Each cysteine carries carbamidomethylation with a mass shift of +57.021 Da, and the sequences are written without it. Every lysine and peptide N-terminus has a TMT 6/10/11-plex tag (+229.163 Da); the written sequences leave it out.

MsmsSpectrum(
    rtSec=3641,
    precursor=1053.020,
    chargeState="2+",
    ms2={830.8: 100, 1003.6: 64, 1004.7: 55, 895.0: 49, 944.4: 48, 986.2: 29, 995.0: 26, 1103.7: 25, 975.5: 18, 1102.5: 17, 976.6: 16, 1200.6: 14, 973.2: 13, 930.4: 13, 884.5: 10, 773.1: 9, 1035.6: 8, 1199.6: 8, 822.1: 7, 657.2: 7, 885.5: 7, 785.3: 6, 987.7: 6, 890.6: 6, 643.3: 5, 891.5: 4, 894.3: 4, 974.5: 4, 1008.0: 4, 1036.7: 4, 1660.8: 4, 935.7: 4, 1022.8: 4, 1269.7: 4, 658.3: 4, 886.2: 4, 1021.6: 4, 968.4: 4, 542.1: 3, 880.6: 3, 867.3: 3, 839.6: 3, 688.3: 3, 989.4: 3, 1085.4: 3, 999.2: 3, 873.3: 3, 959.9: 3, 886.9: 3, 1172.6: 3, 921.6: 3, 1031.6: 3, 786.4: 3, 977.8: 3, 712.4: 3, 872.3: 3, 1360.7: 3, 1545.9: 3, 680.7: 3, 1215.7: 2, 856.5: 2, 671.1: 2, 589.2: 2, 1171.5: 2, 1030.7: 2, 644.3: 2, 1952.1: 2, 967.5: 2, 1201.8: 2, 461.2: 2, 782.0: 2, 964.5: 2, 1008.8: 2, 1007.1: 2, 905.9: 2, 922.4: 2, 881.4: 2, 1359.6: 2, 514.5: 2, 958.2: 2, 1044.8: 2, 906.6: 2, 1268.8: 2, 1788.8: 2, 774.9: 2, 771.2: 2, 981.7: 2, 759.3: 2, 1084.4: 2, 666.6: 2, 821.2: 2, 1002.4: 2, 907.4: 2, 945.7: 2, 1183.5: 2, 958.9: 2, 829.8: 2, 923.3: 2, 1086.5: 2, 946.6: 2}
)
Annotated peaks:
643.3,b3
644.3,b3 13C
773.1,b11(2+)
785.3,b4-H2O
830.8,b12(2+)
872.3,b5-H2O
873.3,b5-NH3
890.6,b5
891.5,b5 13C
944.4,b14(2+)
975.5,a6
1003.6,b6
1085.4,y10-NH3
1086.5,y10-NH3 13C
1102.5,y10
1199.6,b8
1215.7,y11
Rank 1: RQECSIPVCGQDQVTV
How sure: secure, 99%
Modified residues: only the fixed ones
Molecular formula: C83[13C]4H146N25[15N]O30S2
From protein: Prothrombin (F2, P00734)
Protein positions: 178-193
Termini: one end was not made by the enzyme
Order taken from the database: R1-E3, C4-S5, P7-V8, C9-Q11, Q13-V14, T15-V16

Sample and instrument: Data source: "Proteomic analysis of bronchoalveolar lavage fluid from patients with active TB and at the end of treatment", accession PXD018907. The sample derives from Homo sapiens. Exploratory study of the host proteome in bronchoalveolar lavage fluid supernatant from tuberculosis patients, comparing active pretreatment TB cases with clinically cured patients at the end of standard 6-month therapy (one of whom later relapsed). All ten patient samples were multiplexed in a single TMT 10-plex set and fractionated into 10 fractions before LC-MS. Cleaved with trypsin. Fragmentation: CID; instrument: Orbitrap Fusion Lumos. Fragment m/z values are accurate only to about 0.5.